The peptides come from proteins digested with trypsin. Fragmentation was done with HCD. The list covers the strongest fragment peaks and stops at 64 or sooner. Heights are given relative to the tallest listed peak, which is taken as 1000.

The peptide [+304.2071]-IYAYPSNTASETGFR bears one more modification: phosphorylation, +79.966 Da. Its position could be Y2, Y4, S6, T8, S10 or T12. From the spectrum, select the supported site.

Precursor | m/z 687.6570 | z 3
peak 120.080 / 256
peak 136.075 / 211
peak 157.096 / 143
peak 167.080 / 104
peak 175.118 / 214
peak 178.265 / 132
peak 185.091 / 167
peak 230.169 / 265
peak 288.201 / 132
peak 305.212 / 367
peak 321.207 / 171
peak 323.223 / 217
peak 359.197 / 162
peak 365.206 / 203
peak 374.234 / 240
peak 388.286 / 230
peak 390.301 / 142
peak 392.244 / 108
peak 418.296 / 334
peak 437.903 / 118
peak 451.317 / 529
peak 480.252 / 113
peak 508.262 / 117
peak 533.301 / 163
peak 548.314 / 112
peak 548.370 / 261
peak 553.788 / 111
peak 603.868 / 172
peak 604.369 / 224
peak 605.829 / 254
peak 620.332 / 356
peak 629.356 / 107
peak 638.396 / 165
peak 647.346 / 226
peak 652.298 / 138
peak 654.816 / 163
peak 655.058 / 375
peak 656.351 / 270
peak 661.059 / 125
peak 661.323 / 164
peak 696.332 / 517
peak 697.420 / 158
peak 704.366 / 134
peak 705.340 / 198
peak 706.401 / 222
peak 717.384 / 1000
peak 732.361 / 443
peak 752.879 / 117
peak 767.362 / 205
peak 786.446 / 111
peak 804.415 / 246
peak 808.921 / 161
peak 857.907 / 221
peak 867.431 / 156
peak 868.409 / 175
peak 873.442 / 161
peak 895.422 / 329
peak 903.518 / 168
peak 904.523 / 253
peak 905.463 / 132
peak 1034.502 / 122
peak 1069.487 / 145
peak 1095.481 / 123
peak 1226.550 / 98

The modification must be on Y2, not on Y4, to fit b2 at 661.323 and b3 at 732.361. With the modification on Y2 there is a fit to b2 at 661.323, b3 at 732.361 and b4 at 895.422; with it on S6 there is not. Ion evidence (b3 at 732.361, y8 at 868.409 and b4 at 895.422) fits Y2, not T8. Modification site Y2, peptide [+304.2071]-IY[+79.9663]AYPSNTASETGFR.

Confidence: 99%
Assigned peaks:
120.080,F immonium
136.075,Y immonium
175.118,y1
305.212,cleaved tag
390.301,a1
418.296,b1
480.252,y4
661.323,b2
696.332,y6
704.366,a3
732.361,b3
767.362,y7
867.431,a4
868.409,y8
895.422,b4
1069.487,y10